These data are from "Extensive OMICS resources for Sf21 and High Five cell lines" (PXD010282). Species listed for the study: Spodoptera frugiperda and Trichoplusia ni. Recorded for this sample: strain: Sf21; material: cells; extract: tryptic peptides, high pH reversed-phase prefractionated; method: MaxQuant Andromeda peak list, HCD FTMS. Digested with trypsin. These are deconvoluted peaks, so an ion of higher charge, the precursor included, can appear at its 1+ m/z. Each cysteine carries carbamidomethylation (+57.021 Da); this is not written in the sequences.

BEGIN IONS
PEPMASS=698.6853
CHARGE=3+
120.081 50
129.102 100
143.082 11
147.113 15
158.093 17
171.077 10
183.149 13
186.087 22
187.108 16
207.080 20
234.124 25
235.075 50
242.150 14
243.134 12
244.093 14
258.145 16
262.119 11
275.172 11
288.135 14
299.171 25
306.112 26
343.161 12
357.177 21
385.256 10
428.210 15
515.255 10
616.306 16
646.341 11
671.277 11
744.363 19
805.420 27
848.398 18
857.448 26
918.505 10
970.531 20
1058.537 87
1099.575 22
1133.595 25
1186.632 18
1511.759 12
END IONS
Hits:
1. M[Oxidation]SAFLQDVKPLSDEELQK [90%]
Formula: C91H148N22O32S | Calculated mass: 2093.0351 Da | Intensity explained: 54% | Cleavages seen: 8 of 17 | Observed mass: 2093.034 Da
Annotation: y1 (147.113) | y2 (275.172) | y5 (646.341) | y7 (848.398) | y9 (1058.537) | y10 (1186.632) | b2 (235.075) | b3 (306.112) | y1-H2O (129.102) | y2-NH3 (258.145) | y13-NH3 (1511.759) | b2-CH4SO (171.077) | a2 (207.080) | internal QDV (343.161) | internal LQD (357.177) | imm(F) (120.081)